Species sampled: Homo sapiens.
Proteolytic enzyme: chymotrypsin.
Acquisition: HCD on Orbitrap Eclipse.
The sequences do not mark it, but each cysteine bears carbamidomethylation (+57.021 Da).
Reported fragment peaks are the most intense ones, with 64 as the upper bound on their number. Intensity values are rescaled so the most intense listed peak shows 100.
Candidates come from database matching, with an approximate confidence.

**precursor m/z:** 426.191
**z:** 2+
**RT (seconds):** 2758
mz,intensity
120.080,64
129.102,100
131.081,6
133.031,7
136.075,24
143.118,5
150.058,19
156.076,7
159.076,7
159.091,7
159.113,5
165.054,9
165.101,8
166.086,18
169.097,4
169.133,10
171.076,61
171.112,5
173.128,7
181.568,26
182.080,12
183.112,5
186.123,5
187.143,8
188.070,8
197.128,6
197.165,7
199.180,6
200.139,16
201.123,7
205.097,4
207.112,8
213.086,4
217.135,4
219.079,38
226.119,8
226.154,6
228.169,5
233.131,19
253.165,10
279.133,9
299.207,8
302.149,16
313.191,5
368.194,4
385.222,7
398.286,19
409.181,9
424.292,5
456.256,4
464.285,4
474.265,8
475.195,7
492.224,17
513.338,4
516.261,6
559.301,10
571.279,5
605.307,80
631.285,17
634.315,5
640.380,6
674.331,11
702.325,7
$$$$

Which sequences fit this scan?
- DMLRDAM (99%)

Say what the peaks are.
150.058 → y1
219.079 → a2
385.222 → int. LRD
456.256 → int. LRDA
475.195 → y4-NH3
492.224 → y4
516.261 → b4
605.307 → y5
631.285 → b5
674.331 → a6
702.325 → b6

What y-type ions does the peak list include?
y1, y4 and y5.

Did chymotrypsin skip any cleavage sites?
Total missed: 1 (after L3).